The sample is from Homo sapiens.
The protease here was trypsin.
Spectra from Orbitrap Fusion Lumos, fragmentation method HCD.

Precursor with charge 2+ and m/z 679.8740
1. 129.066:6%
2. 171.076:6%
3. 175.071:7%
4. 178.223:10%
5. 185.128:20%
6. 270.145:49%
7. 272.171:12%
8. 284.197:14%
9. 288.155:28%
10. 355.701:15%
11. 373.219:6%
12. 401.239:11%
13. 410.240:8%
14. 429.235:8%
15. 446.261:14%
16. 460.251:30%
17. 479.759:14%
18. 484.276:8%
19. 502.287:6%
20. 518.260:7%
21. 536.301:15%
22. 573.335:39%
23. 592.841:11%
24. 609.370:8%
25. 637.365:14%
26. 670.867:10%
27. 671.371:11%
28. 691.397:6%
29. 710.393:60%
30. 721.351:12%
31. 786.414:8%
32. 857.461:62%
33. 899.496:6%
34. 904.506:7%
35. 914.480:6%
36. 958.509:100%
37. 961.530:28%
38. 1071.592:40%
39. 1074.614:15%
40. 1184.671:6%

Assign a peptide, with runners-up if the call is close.
SSLLTFHLSTPR - 99%

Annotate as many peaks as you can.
[(958.509, "y8+"), (857.461, "y7+"), (710.393, "y6+"), (270.145, "b3-H2O+"), (1071.592, "y9+"), (573.335, "y5+"), (460.251, "y4+"), (288.155, "b3+"), (536.301, "y9++"), (355.701, "y6++"), (479.759, "y8++"), (272.171, "y2+"), (401.239, "b4+"), (592.841, "y10++"), (671.371, "precursor-H2O++ isotope"), (670.867, "precursor-H2O++"), (786.414, "b7+"), (429.235, "y7++"), (484.276, "b5-H2O+"), (175.071, "b2+"), (1184.671, "y10+"), (373.219, "y3+"), (502.287, "b5+"), (899.496, "b8+")]

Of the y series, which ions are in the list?
y2, y3, y4, y5, y6, y7, y8, y9 and y10.

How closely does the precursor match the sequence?
The calculated m/z equals 679.8750; accordingly, the error equals -1.4 ppm.

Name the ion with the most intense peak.
The peak at m/z 958.509 comes from y8+, that is, the last 8 residues (TFHLSTPR), charge 1+.

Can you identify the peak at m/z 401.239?
m/z 401.239 corresponds to b4+, i.e. the first 4 residues (SSLL), charge 1+.